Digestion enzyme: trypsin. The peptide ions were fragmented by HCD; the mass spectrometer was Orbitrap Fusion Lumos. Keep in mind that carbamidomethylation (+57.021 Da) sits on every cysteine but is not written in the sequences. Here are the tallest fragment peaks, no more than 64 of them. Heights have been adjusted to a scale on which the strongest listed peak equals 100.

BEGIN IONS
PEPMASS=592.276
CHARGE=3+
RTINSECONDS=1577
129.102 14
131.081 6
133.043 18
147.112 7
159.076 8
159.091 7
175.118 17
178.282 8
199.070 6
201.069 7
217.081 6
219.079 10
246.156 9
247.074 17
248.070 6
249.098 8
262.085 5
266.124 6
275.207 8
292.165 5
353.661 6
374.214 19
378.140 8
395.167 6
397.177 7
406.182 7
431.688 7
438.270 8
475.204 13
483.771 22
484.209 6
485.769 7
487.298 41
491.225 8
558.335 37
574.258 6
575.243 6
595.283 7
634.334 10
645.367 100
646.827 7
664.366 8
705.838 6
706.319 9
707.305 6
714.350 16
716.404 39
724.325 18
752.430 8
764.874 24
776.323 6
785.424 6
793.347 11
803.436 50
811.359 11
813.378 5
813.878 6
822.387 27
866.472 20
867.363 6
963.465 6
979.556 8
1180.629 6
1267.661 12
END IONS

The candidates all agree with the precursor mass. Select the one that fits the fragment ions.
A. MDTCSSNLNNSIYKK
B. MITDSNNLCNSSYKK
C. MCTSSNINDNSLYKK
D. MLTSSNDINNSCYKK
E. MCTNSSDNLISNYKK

It's A: MDTCSSNLNNSIYKK. b and y ions matched in the spectrum: 13 for A, 5 for B, 5 for C, 4 for D and 6 for E.

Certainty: 0.99
Peak assignments:
129.10  y1-H2O
133.04  immonium C(cam)
147.11  y1
219.08  a2
247.07  b2
275.21  y2
438.27  y3
634.33  y11 2+
705.84  y12-NH3 2+
714.35  y12 2+
752.43  y6
764.87  y13 2+
813.38  y14-H2O 2+
813.88  y14-NH3 2+
822.39  y14 2+
866.47  y7
979.56  y8
1180.63  y10
1267.66  y11
Probably mixed in: QHELSESCSASALQAR [z=3] - y1 175.12, y2 246.16, b2 266.12, y3 374.21, b3 395.17, y4 487.30, y5 558.34, b5 595.28, y6 645.37, y7 716.40, b6 724.33, y8 803.44, b7 811.36, y9 963.47